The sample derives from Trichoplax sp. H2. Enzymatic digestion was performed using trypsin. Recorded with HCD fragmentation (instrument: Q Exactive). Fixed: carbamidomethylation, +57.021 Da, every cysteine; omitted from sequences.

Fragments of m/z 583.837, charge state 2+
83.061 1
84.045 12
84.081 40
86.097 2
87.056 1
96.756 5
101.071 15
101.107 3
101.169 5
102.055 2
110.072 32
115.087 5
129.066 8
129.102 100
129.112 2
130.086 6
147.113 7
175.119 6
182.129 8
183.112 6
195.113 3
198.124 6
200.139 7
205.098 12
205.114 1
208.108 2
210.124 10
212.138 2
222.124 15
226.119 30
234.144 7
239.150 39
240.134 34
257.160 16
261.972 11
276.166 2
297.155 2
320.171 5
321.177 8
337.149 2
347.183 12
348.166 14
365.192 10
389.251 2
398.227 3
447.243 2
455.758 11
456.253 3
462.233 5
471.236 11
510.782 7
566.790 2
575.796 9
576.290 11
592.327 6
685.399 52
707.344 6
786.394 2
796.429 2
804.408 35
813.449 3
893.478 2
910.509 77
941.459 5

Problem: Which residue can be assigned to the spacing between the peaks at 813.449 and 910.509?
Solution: Here the gap is 97.060, a match for proline (P) with its residue mass of 97.053.

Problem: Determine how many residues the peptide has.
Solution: Its length is 10 residues.

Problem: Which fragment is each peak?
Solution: [(175.12, "y1"), (276.17, "y2"), (389.25, "y3"), (685.40, "y6"), (813.45, "y7"), (910.51, "y8"), (455.76, "y8²⁺"), (257.16, "b2"), (796.43, "y7-NH3"), (398.23, "y7-H2O²⁺"), (893.48, "y8-NH3"), (447.24, "y8-NH3²⁺"), (510.78, "y9-H2O²⁺"), (239.15, "b2-H2O"), (240.13, "b2-NH3"), (101.11, "a1"), (297.16, "internal-QPA"), (84.05, "Q-NH3 immonium"), (84.08, "K-NH3 immonium"), (86.10, "L/I immonium"), (101.07, "Q immonium"), (129.11, "R immonium")]

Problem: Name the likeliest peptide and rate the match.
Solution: {"KQPQPAQITR": 0.99}
Probably co-isolated: QVHPDTGISSK, charge 2, m/z 584.80; its peaks: y1 147.11, y2 234.14, y3 321.18, b3 365.19, y6 592.33, y8 804.41